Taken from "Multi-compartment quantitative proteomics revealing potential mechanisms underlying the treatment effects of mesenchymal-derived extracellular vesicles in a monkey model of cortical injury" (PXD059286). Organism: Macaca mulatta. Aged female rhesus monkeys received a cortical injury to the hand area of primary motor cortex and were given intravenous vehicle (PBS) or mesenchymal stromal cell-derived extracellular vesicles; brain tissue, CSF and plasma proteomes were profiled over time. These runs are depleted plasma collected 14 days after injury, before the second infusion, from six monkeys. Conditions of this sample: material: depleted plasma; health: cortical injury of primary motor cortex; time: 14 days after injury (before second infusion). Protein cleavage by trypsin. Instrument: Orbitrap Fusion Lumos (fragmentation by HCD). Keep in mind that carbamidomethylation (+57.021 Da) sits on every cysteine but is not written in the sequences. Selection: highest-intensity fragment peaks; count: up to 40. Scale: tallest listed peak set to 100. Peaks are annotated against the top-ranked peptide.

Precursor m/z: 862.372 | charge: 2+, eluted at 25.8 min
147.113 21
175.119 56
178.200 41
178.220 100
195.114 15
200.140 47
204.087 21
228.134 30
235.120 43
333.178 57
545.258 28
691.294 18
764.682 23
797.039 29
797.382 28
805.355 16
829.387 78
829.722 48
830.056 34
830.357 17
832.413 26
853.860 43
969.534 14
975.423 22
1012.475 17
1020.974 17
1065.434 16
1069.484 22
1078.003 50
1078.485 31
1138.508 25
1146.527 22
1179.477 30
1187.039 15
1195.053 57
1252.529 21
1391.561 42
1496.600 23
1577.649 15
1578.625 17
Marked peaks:
- y1, 147.113
- y3, 333.178
- y5, 545.258
- y8, 975.423
- y9, 1138.508
- y10, 1252.529
- y11^2+, 691.294
- y12, 1496.600
- y13^2+, 805.355
- b2, 228.134
- b8, 1065.434
- b9, 1179.477
- b11, 1391.561
- b13, 1577.649
- y7-H2O, 797.382
- a2, 200.140
- precursor-NH3^2+, 853.860
Suggested sequence: NLDENYCRNPDGEK (prob. 99%)
Cleavages seen: 10 of 13; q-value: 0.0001; Taxon: Macaca mulatta; Precursor neutral mass: 1722.729 Da; Stretches of unproven order: C7-R8, P10-D11, G12-E13